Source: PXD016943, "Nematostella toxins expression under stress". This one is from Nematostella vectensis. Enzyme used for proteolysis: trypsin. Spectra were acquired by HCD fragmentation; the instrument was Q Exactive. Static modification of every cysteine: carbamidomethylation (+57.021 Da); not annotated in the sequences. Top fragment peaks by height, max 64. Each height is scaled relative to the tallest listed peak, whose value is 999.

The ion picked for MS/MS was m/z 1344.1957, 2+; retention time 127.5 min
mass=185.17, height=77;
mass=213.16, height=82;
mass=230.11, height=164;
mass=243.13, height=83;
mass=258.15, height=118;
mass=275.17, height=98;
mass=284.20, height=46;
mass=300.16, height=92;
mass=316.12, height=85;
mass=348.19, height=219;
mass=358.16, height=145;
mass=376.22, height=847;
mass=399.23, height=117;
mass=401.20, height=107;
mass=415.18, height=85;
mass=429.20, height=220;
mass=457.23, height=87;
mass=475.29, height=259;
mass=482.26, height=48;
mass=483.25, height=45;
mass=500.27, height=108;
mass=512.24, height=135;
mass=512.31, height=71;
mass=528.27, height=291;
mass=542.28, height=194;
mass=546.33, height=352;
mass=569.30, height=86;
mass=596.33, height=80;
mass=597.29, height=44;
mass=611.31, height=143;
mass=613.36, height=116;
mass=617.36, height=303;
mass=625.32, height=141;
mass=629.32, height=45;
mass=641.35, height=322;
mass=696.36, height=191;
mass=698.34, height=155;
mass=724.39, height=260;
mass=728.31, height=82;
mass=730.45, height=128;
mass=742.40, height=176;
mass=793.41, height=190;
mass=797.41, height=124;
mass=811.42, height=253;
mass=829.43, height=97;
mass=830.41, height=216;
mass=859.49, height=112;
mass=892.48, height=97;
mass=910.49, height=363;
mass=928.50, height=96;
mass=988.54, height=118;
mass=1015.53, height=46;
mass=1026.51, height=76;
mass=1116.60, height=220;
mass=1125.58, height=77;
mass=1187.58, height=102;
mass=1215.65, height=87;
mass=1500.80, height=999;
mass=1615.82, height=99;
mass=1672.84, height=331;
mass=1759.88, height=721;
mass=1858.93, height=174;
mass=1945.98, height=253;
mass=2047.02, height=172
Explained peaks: 275.17 -> y2 +QK, 376.22 -> y3 +T, 475.29 -> y4 +V, 546.33 -> y5 +A, 617.36 -> y6 +A, 730.45 -> y7 +L, 859.49 -> y8 +E, 988.54 -> y9 +E, 1116.60 -> y10 +Q, 1215.65 -> y11 +V, 1500.80 -> y14 +PST, 1615.82 -> y15 +D, 1672.84 -> y16 +G, 1759.88 -> y17 +S, 1858.93 -> y18 +V, 1945.98 -> y19 +S, 2047.02 -> y20 +T, 213.16 -> b2 +VL, 457.23 -> b4 +ED, 528.27 -> b5 +A, 641.35 -> b6 +L, 742.40 -> b7 +T, 829.43 -> b8 +S, 928.50 -> b9 +V, 1015.53 -> b10 +S, 1187.58 -> b12 +GD, 258.15 -> y2-NH3, 724.39 -> b7-H2O, 811.42 -> b8-H2O, 910.49 -> b9-H2O, 185.17 -> a2, 500.27 -> a5, 613.36 -> a6, 230.11 -> internal-TQ, 243.13 -> internal-LE, 300.16 -> internal-DAL, 316.12 -> internal-EDA, 358.16 -> internal-LED, 401.20 -> internal-DALT, 429.20 -> internal-LEDA
Peptide: VLEDALTSVSGDPSTVQEELAAVTQK
Confidence: 99%
Modifications: none | Molecular formula: C114H191N29O45 | Precursor mass error: +8.2 ppm | Explained intensity: 76% | Cleavages seen: 20 of 25 | Source protein: Uncharacterized protein (NEMVEDRAFT_v1g221291, A7T2A8) | Organism: Nematostella vectensis